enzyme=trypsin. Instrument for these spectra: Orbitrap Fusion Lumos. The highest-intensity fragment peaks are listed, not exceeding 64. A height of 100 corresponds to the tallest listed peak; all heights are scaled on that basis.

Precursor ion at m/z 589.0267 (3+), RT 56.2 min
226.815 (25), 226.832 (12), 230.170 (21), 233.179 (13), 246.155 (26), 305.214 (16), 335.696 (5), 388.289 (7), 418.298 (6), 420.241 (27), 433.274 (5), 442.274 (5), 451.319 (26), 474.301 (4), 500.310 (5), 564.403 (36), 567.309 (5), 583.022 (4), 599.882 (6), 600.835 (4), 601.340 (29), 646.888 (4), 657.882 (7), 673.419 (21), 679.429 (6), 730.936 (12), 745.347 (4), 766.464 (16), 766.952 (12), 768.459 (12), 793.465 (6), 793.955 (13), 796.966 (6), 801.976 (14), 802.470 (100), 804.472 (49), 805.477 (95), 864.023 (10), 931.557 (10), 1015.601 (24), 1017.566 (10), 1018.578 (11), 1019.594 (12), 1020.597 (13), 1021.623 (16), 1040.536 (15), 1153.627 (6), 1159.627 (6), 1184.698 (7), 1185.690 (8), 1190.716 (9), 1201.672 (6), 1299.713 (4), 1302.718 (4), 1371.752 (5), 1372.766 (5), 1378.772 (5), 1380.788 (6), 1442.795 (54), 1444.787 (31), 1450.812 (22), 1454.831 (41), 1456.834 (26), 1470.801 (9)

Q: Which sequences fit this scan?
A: (tmtpro)-DFK(tmtpro)SDIK(tmtpro)
Match confidence: near certain

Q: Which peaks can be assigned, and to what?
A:
* 305.21 = cleaved tag
* 420.24 = b1
* 451.32 = y1
* 500.31 = b3²⁺
* 564.40 = y2
* 567.31 = b2
* 583.02 = precursor-H2O³⁺
* 599.88 = y5²⁺
* 601.34 = b5²⁺
* 657.88 = b6²⁺
* 673.42 = y6²⁺
* 679.43 = y3
* 766.46 = y4
* 1201.67 = b5

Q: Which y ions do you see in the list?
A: y1, y2, y3, y4, y5 and y6.

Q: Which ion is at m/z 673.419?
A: Identity of m/z 673.419: y6²⁺ - the last 6 residues (FKSDIK), charge 2+.

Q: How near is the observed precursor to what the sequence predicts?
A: A theoretical m/z of 589.0274 puts the error at -1.2 ppm.